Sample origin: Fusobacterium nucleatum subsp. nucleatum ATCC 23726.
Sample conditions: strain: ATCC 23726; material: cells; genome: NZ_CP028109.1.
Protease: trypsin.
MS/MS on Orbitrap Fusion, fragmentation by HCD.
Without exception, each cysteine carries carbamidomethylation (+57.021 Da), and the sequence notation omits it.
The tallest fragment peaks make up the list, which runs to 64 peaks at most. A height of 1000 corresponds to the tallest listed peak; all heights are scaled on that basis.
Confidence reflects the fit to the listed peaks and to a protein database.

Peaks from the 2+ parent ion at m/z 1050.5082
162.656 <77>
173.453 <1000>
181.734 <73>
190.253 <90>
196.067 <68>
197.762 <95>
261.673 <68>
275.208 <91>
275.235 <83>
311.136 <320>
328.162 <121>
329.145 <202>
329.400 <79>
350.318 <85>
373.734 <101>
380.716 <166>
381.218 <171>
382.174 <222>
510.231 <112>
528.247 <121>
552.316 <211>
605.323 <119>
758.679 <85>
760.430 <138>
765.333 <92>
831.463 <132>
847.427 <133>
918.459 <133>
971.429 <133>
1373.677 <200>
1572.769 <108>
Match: EAQAQAQAQQQAGANAGSDKK (prob. 0.90)
PTMs: none
Formula: C83H138N30O34
Calculated mass: 2098.9992 Da
Mass error: +1.3 ppm
From protein: Chaperone protein DnaK (dnaK, D5RES0)
Location: 576-596
Organism: Fusobacterium nucleatum
Marked peaks:
162.656 <77> unknown
173.453 <1000> unknown
181.734 <73> unknown
190.253 <90> unknown
196.067 <68> unknown
197.762 <95> unknown
261.673 <68> unknown
275.208 <91> y2
275.235 <83> unknown
311.136 <320> b3-H2O
328.162 <121> internal QAQ
329.145 <202> b3
329.400 <79> unknown
350.318 <85> unknown
373.734 <101> unknown
380.716 <166> unknown
381.218 <171> unknown
382.174 <222> b4-H2O
510.231 <112> b5-H2O
528.247 <121> unknown
552.316 <211> unknown
605.323 <119> y6
758.679 <85> unknown
760.430 <138> unknown
765.333 <92> unknown
831.463 <132> unknown
847.427 <133> y9
918.459 <133> y10
971.429 <133> unknown
1373.677 <200> y14
1572.769 <108> y16